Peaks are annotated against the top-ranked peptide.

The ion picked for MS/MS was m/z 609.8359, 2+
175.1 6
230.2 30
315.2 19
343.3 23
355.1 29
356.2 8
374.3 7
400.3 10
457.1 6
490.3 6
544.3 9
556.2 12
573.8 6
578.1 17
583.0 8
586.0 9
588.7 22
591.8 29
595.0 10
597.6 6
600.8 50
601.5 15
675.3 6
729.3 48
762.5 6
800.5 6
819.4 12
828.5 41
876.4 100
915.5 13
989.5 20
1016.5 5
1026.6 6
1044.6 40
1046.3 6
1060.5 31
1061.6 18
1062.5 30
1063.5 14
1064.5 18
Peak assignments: 175.1 y1+ +R; 490.3 y4+ +VSE; 675.3 y6+ +GQ; 762.5 y7+ +S; 819.4 y8+ +G; 876.4 y9+ +G; 343.3 b1+ +[+229.1629]-I; 400.3 b2+ +G; 544.3 b4+ +GS; 729.3 b6+ +GQ; 828.5 b7+ +V; 915.5 b8+ +S; 1044.6 b9+ +E; 374.3 y3-NH3+; 1026.6 b9-H2O+; 315.2 a1+; 800.5 a7+; 600.8 precursor-H2O++
Match: [+229.1629]-IGGSGQVSER [99%]
Modified residues: a TMT 6/10/11-plex tag on the N-terminus
Calculated monoisotopic mass: 1217.6567 Da
Precursor mass error: +0.4 ppm
Share of listed intensity explained: 54%
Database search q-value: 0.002
Protein match: Amine oxidase [flavin-containing] B (Maob, P19643)
Organism: Rattus norvegicus
Order not fixed by the main ion series: G5-Q6

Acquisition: Taxonomy: Rattus norvegicus. Recorded for this sample: strain: Han Wistar (RjHan:WI); time: 12 weeks on diet; diet: CDAA and CSAA animals mixed in one TMT plex. Enzymatic digestion was performed using trypsin. The instrument in this experiment was Orbitrap Fusion Lumos; ions were fragmented by CID. Fragments were measured at unit resolution, so match them within 0.5 m/z.